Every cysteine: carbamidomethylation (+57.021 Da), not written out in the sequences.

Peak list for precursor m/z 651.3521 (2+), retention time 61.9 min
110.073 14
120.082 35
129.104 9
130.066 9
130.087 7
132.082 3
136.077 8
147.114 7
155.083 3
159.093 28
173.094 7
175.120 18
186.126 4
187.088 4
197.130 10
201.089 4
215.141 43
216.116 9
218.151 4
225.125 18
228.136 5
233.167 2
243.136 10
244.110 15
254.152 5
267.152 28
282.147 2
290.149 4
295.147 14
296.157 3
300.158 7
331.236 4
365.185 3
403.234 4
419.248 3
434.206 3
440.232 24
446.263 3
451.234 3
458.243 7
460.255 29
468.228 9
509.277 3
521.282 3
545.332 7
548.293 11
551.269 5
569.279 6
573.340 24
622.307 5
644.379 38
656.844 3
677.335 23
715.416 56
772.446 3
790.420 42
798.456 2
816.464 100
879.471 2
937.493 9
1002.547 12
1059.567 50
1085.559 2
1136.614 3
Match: ELGWTAALGLDR, probability 0.99
Chemical formula: C58H92N16O18 | Mass error: +9.3 ppm | Explained intensity: 60% | Bonds covered: 10 of 11 | From protein: UDP-glucose 4-epimerase (GALE, Q14376) | Organism: Homo sapiens | Measured neutral mass: 1300.690 Da | Stretches of unproven order: E1-L2
Marked peaks:
175.120 y1
290.149 y2
403.234 y3
460.255 y4
573.340 y5
644.379 y6
715.416 y7
816.464 y8
1002.547 y9
1059.567 y10
243.136 b2
300.158 b3
798.456 y8-H2O
521.282 y10-H2O^2
225.125 b2-H2O
282.147 b3-H2O
468.228 b4-H2O
569.279 b5-H2O
215.141 a2
155.083 int TA-H2O
173.094 int TA
216.116 int GW-CO
244.110 int GW
458.243 int LGWT
159.093 imm. W

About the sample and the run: Organism of origin: Homo sapiens. The technique used to fragment the peptides was HCD.